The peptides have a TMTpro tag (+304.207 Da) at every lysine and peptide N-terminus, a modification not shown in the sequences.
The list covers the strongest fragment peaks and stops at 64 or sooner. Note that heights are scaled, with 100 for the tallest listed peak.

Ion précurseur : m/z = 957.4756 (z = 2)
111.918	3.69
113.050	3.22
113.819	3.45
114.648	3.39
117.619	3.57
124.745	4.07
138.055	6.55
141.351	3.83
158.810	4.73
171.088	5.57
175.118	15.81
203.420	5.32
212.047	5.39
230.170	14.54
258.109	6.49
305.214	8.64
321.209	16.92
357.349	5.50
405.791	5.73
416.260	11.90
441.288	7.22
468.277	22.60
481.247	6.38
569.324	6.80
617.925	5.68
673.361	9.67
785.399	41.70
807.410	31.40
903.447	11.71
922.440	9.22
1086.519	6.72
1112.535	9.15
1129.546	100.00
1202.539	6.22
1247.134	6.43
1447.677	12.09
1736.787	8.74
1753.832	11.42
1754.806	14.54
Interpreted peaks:
  175.118 y1 +R
  416.260 y3 +LQ
  673.361 y5 +QE
  903.447 y7 +TE
  1129.546 y9 +PE
  468.277 b1 +Y
  569.324 b2 +T
  785.399 b4 +TD
  1112.535 b7 +PET
  258.109 internal EQ
  305.214 whole tag
Candidate: YTTDPETEQELQR (99%)
Molecular formula: C75[13C]7H129N19[15N]2O31
Calculated mass: 1912.9339 Da
Precursor error: +1.4 ppm
Cleavages seen: 8 of 12
From protein: Periplakin (Ppl, Q9R269)
Protein's organism: Mus musculus

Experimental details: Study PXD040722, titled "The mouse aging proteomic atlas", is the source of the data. The sample analysed here came from Mus musculus. Sample details: strain: C57BL/6J; genotype: wild type; mixed in run: ages 6, 15, 24 and 30 months. Protease for the digest: trypsin. Analysis was carried out on Orbitrap Fusion Lumos.